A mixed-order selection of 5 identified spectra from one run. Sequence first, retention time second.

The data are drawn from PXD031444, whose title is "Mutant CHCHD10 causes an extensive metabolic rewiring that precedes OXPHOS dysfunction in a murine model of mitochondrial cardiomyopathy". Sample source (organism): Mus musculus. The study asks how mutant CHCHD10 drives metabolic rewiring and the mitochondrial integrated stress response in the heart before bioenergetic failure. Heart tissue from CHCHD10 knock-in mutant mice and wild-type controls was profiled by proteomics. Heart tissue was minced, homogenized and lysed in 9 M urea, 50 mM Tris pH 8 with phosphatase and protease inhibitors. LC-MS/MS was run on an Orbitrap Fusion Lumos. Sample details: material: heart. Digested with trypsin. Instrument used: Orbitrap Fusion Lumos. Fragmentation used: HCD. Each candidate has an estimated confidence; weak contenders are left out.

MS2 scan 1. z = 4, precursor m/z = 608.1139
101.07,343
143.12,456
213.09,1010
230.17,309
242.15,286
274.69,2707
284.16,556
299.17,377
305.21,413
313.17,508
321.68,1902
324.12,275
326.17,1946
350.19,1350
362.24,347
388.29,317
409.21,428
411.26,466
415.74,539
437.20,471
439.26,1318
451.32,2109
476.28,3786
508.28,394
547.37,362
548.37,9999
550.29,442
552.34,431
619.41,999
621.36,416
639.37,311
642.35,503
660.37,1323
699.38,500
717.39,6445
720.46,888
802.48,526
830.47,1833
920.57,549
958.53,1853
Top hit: [TMTpro]-GNPSGIQPDLLISLTAPK[TMTpro]
Confidence: high
Assigned peaks: 548.37: y2, 717.39: b5, 476.28: b2, 274.69: y2 2+, 451.32: y1, 326.17: PDL internal, 958.53: b7, 830.47: b6, 660.37: b4, 439.26: PDLL internal, 213.09: PD internal, 619.41: y3, 720.46: y4, 920.57: y6, 802.48: a6, 642.35: b4-H2O, 699.38: b5-H2O, 552.34: PDLLI internal, 305.21: whole tag, 299.17: GIQ internal, 362.24: b1, 101.07: immonium Q, 639.37: PDLLIS internal, 242.15: IQ internal
Elution time: 95.4 minutes

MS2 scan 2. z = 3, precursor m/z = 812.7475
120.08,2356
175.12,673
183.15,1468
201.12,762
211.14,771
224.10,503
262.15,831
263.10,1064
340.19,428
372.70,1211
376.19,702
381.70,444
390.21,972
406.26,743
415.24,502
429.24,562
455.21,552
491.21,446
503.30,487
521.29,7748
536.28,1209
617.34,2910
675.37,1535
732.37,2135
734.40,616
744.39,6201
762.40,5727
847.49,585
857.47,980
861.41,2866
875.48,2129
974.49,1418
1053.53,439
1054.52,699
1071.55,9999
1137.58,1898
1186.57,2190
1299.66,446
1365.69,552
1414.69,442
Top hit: [TMTpro]-TDPGSIFDIDPLEDNIQSR
Confidence: high
Assigned peaks: 1071.55: y9, 521.29: b2, 744.39: b5-H2O, 762.40: b5, 617.34: y5, 861.41: y7, 120.08: immonium F, 1186.57: y10, 732.37: y6, 875.48: b6, 1137.58: b8, 675.37: b4, 183.15: PL-CO internal, 974.49: y8, 536.28: y9 2+, 263.10: FD internal, 857.47: b6-H2O, 390.21: y3, 262.15: y2, 211.14: PL internal, 201.12: SI internal, 406.26: b1, 376.19: IFD internal, 1054.52: y9-NH3, 175.12: y1, 734.40: a5, 847.49: a6, 455.21: DPLE internal, 1365.69: b10, 503.30: y4, 491.21: FDID internal, 1299.66: y11, 1414.69: y12, 1053.53: y9-H2O, 340.19: PLE internal
Elution time: 93.4 minutes

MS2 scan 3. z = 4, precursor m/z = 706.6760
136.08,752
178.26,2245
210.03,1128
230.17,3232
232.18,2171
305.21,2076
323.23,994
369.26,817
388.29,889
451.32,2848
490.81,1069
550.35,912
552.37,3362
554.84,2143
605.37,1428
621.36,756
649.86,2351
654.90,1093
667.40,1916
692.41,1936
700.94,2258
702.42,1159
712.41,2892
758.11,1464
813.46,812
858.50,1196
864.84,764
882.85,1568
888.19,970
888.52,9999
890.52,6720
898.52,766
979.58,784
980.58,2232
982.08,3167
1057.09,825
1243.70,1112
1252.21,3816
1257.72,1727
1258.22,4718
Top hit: [TMTpro]-K[TMTpro]GWQTVDTTVK[TMTpro]DTK[TMTpro]
Confidence: high
Assigned peaks: 552.37: y2, 712.41: b7 2+, 451.32: y1, 700.94: y7 2+, 554.84: b4 2+, 305.21: whole tag, 667.40: y3, 758.11: b12 3+, 605.37: b5 2+, 858.50: y10 2+, 702.42: prec-NH3 4+, 654.90: b6 2+, 490.81: b3 2+, 550.35: y4 2+, 369.26: b1 2+, 813.46: b9 2+
Elution time: 51.2 minutes

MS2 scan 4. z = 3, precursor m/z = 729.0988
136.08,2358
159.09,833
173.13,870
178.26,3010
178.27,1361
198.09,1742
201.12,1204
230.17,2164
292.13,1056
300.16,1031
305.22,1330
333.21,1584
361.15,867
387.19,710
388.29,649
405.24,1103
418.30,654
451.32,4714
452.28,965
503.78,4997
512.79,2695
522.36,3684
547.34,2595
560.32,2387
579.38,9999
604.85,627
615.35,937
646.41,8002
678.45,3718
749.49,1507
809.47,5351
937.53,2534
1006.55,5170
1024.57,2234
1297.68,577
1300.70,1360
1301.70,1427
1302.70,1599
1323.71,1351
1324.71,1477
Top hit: [TMTpro]-LEVYQSIADLAVGAK[TMTpro]
Confidence: high
Assigned peaks: 579.38: y3, 646.41: b3, 809.47: b4, 1006.55: b6-H2O, 451.32: y1, 678.45: y4, 522.36: y2, 547.34: b2, 937.53: b5, 136.08: immonium Y, 1024.57: b6, 749.49: y5, 1324.71: b9 iso1, 1323.71: b9, 305.22: whole tag, 201.12: SI internal, 292.13: YQ internal, 300.16: IAD internal, 173.13: SI-CO internal, 387.19: SIAD internal, 418.30: b1
Elution time: 104.8 minutes

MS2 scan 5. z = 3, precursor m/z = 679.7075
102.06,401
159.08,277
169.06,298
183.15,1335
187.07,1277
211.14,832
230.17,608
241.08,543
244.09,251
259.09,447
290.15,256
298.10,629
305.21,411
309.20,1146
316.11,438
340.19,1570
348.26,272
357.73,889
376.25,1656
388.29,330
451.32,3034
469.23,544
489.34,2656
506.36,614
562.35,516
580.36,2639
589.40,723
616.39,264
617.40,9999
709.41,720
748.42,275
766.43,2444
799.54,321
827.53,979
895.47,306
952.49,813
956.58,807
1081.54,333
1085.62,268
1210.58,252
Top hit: [TMTpro]-ALQPLEEGEGEEK[TMTpro]
Confidence: high
Assigned peaks: 617.40: b3, 451.32: y1, 489.34: b2, 580.36: y2, 766.43: y4, 376.25: b1, 340.19: PLE internal, 183.15: PL-CO internal, 187.07: EG internal, 827.53: b5, 211.14: PL internal, 952.49: y6, 956.58: b6, 589.40: a3, 709.41: y3, 298.10: EEG-H2O internal, 469.23: PLEE internal, 241.08: EE-H2O internal, 562.35: y2-H2O, 259.09: EE internal, 316.11: EEG internal, 305.21: whole tag, 102.06: immonium E, 1081.54: y7, 799.54: a5, 895.47: y5, 169.06: EG-H2O internal, 159.08: EG-CO internal, 748.42: y4-H2O, 348.26: a1, 1085.62: b7, 1210.58: y8, 244.09: GEG internal
Elution time: 51.3 minutes